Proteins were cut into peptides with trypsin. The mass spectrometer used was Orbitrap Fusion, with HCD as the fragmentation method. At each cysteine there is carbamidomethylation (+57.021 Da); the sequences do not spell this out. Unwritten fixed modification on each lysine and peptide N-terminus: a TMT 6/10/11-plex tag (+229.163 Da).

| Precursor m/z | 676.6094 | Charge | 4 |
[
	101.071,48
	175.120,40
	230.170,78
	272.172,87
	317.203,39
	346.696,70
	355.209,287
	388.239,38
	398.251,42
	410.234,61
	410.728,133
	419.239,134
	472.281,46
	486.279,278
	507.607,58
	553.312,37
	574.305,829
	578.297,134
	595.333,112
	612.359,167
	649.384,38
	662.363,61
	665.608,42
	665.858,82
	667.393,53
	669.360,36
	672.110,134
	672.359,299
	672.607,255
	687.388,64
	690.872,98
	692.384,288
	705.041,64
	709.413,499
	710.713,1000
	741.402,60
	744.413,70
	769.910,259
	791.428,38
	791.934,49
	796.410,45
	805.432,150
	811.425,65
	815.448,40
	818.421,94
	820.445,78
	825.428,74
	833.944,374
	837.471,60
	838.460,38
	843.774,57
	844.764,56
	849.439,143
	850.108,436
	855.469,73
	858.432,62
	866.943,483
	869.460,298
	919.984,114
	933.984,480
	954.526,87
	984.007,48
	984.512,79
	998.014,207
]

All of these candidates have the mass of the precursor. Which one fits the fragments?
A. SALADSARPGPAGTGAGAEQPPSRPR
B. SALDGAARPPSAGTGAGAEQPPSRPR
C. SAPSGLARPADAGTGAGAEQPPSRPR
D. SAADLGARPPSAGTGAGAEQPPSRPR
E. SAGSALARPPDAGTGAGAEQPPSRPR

D (SAADLGARPPSAGTGAGAEQPPSRPR). Match counts for b and y ions: 22 for A, 27 for B, 21 for C, 30 for D and 22 for E.

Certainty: secure
Annotation: 101.071 imm(Q), 175.120 y1, 230.170 intact tag, 272.172 y2, 317.203 b1, 346.696 y6-NH3²⁺, 355.209 y6²⁺, 388.239 b2, 398.251 internal-LGAR, 410.234 y7-H2O²⁺, 410.728 y7-NH3²⁺, 419.239 y7²⁺, 486.279 b8²⁺, 574.305 b4, 578.297 y18³⁺, 595.333 y5-NH3, 612.359 y5, 662.363 b12²⁺, 672.110 precursor-H2O⁴⁺, 672.359 precursor-NH3⁴⁺, 672.607 precursor-NH3⁴⁺ M+1, 687.388 b5, 690.872 b13²⁺, 692.384 y6-NH3, 709.413 y6, 710.713 y22³⁺, 741.402 b14²⁺, 744.413 b6, 769.910 b15²⁺, 796.410 y25³⁺, 805.432 b16²⁺, 811.425 b24³⁺, 815.448 b7, 818.421 y17²⁺, 820.445 y7-NH3, 825.428 b17-NH3²⁺, 833.944 b17²⁺, 837.471 y7, 843.774 b25³⁺, 858.432 y18-NH3²⁺, 866.943 y18²⁺, 869.460 b18²⁺, 933.984 b19²⁺, 954.526 b8-NH3, 998.014 b20²⁺